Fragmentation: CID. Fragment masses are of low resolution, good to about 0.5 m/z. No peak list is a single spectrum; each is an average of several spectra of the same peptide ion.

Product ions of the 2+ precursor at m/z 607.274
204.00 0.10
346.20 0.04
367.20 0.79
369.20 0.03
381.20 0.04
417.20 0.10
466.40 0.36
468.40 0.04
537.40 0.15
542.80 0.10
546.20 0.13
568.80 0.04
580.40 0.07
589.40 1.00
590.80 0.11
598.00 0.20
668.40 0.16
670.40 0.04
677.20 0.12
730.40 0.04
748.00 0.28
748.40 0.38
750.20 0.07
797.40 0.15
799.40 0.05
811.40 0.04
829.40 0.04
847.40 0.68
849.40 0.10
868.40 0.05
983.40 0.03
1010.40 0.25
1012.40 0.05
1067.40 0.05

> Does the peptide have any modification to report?
Yes. Reportable: acetylation on the N-terminus.

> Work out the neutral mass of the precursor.
From (m/z − 1.00728) × 2 we get 1212.533 Da.

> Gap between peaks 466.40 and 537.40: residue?
Delta = 71.00; match: alanine (A) (residue mass 71.04).

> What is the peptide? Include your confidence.
(+42.01)-STDAEMAVYGK
Estimated probability: 99%

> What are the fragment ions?
367.20 = y(3) | 847.40 = b(8) | 748.40 = b(7) | 466.40 = y(4) | 1010.40 = b(9) | 598.00 = parent-H2O 2+ | 668.40 = y(6) | 797.40 = y(7) | 537.40 = y(5) | 546.20 = b(5) | 677.20 = b(6) | 542.80 = y(10) 2+ | 417.20 = b(4) | 204.00 = y(2) | 1067.40 = b(10) | 868.40 = y(8) | 346.20 = b(3) | 730.40 = b(7)-H2O | 829.40 = b(8)-H2O | 983.40 = y(9)

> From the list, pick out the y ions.
y2, y3, y4, y5, y6, y7, y8, y9 and y10.